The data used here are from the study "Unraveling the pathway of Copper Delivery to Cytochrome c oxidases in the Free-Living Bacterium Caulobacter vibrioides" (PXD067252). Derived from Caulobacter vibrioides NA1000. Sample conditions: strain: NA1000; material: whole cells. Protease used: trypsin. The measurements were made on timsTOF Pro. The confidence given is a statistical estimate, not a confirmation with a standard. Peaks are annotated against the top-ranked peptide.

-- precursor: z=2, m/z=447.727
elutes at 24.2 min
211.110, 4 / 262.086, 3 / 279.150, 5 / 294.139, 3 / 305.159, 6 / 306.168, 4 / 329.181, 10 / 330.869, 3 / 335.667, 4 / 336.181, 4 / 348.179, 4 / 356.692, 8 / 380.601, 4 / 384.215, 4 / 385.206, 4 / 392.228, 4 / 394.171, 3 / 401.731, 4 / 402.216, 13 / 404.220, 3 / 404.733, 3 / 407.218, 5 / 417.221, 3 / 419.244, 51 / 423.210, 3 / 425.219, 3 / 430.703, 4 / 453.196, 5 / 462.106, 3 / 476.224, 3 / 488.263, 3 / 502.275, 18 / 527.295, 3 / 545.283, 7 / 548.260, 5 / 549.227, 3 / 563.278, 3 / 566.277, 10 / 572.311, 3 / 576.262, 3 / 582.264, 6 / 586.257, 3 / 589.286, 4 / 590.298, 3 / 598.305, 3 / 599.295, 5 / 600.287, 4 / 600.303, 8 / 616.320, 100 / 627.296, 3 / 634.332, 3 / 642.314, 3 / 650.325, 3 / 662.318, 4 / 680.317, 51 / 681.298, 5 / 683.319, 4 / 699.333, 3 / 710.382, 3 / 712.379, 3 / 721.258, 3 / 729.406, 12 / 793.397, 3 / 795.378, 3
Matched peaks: 616.320 is y5-CH4SO+, 419.244 is y3+, 680.317 is y5+, 502.275 is y4-CH4SO+, 402.216 is y3-NH3+, 729.406 is y6-CH4SO+, 329.181 is b3+, 566.277 is y4+, 305.159 is y2-NH3+, 476.224 is b4+, 793.397 is y6+
Peptide candidates: {"TLNM(ox)PFR": "99%"}
Source protein: Argininosuccinate lyase (argH, Q9A683)
Residues: 374-380
Observed mass: 893.439 Da
Stretches of unproven order: P5-R7